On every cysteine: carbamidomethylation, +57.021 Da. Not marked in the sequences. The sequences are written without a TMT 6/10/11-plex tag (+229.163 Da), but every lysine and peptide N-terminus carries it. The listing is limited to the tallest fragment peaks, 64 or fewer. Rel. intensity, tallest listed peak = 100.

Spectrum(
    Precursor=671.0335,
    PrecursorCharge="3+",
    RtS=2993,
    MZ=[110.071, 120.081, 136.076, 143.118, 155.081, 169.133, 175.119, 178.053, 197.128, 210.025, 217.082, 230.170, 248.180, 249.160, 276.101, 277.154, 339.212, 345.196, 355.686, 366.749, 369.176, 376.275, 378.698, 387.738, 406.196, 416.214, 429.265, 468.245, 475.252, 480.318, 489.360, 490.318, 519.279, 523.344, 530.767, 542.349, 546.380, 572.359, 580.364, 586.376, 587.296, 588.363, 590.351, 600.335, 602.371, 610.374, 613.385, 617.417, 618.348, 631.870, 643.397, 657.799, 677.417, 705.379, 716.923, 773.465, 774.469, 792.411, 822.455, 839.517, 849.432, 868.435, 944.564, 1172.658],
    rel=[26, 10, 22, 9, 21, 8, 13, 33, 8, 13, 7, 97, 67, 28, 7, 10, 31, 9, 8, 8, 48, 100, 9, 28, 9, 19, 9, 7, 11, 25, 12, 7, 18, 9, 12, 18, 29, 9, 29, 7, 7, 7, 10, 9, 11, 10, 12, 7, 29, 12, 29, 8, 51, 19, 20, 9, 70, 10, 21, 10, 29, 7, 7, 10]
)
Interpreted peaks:
ion	m/z
imm(F)	120.081
cleaved tag	230.170
y4++	339.212
y1	376.275
y5++	387.738
b3	519.279
y2	523.344
y3	580.364
a4	590.351
b4-H2O	600.335
b4	618.348
y4	677.417
b5	705.379
y5	774.469
b6	792.411
b7	849.432
Putative peptide: MASVSSGM[+15.9949]QLPPGFK
Confidence in the match: fairly high, 90%
Not ruled out: none
Chemical formula: C83[13C]8H149N19[15N]2O25S2; Mass error: +5.1 ppm; Precursor neutral mass: 2010.079 Da

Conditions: The proteins underwent trypsin digestion.